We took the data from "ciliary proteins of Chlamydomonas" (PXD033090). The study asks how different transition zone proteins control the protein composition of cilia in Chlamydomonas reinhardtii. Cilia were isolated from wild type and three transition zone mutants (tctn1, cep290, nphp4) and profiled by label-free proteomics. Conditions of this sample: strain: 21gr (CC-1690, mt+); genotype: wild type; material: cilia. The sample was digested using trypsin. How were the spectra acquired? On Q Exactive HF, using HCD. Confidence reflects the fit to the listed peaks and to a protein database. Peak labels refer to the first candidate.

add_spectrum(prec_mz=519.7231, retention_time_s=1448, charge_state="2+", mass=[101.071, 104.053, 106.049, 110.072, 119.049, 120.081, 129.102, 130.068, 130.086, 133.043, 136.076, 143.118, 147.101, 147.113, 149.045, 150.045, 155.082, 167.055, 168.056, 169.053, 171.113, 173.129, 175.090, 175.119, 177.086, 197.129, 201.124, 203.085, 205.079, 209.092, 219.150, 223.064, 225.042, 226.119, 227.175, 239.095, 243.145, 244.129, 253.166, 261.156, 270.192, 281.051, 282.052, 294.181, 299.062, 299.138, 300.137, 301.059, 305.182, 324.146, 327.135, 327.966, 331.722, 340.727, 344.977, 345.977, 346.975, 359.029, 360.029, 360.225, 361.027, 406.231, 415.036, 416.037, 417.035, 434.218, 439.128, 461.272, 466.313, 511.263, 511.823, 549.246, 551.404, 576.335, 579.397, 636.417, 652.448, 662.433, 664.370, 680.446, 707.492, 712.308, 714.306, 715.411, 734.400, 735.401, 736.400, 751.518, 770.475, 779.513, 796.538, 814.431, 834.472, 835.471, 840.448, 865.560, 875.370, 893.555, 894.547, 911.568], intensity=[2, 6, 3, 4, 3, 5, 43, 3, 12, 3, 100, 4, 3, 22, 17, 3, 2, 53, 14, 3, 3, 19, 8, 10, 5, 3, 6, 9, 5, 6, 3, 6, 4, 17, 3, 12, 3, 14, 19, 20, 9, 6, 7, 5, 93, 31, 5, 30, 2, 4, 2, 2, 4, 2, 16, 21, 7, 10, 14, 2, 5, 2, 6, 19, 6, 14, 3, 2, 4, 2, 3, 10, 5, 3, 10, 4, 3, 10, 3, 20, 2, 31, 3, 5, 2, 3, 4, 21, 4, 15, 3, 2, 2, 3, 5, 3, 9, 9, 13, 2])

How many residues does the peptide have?
A total of 7 residues.

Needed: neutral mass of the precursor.
1037.432 Da. Working: subtract the proton mass 1.00728 from the m/z, then multiply by 2.

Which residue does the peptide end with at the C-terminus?
Arginine, i.e. R.

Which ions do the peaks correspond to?
136.076: Y immonium
299.138: a2
712.308: y5
434.218: y3
175.119: y1
549.246: y4
875.370: y6
439.128: int. YDC(cam)
133.043: C(cam) immonium
327.135: b2

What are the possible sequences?
1) YYYDC(cam)VR [0.98]
Looks chimeric with: IRPVLTVNK, 2+, precursor 520.34. Ions: y1 147.113, y2 261.156, b2 270.192, y3 360.225, y4 461.272, b4 466.313, b5 579.397, b6 680.446, y7 770.475, b7 779.513, b8 893.555